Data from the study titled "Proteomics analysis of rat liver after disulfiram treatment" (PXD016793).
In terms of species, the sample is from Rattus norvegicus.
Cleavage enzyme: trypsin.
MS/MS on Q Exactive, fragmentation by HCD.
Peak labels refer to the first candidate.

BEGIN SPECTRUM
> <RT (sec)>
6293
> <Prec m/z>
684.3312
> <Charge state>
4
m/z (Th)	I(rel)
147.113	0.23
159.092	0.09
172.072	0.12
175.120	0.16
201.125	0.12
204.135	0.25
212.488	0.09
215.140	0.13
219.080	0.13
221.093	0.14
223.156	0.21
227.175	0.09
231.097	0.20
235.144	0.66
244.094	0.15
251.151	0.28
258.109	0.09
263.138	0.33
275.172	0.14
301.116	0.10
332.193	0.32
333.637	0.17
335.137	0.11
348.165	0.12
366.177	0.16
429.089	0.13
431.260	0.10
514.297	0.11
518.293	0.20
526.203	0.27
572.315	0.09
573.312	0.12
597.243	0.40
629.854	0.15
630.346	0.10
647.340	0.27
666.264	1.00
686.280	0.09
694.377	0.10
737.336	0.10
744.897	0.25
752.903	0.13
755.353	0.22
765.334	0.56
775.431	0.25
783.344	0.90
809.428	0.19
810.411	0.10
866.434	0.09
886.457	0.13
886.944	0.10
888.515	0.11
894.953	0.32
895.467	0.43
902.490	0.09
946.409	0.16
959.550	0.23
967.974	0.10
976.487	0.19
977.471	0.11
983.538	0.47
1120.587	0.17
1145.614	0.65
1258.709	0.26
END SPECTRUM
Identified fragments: y_1 +K 147.113, y_2 +G 204.135, y_3 +A 275.172, y_4 +G 332.193, y_5 +V 431.260, y_6 +S 518.293, y_7 +E 647.340, y_8 +K 775.431, y_9 +L 888.515, y_10 +A 959.550, y_12 +GE 1145.614, y_12^2 573.312, y_13 +I 1258.709, y_13^2 629.854, y_14^2 +E 694.377, y_15^2 +T 744.897, y_16^2 +E 809.428, y_17^2 +N 866.434, y_18^2 +G 894.953, y_19^2 +Y 976.487, b_2 +HI 251.151, b_3 +D 366.177, b_4 +C[Carbamidomethyl] 526.203, b_5 +A 597.243, b_7 +SV 783.344, b_8 +Y 946.409, y_19-NH3^2 967.974, b_3-H2O 348.165, b_6-H2O 666.264, b_6-H2O^2 333.637, b_7-H2O 765.334, a_2 223.156, a_7 755.353, int GN 172.072, int YG 221.093, int ET 231.097, int VY-CO 235.144, int NE 244.094, int GEA 258.109, int VY 263.138, int GNE 301.116, int YGN 335.137
Sequence: HIDC[Carbamidomethyl]ASVYGNETEIGEALKESVGAGK
Match confidence: confident, 99%
Alternatives: n/a
Molecular formula: C115H184N32O43S; Mass error: +1.5 ppm; Cleavages seen: 22 of 25; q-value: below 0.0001; Protein: Aldo-keto reductase family 1 member A1 (Akr1a1, P51635); Protein positions: 43-68; Taxon: Rattus norvegicus; Observed mass: 2733.296 Da; Residues the ladder does not order: H1-I2, S6-V7, G15-E16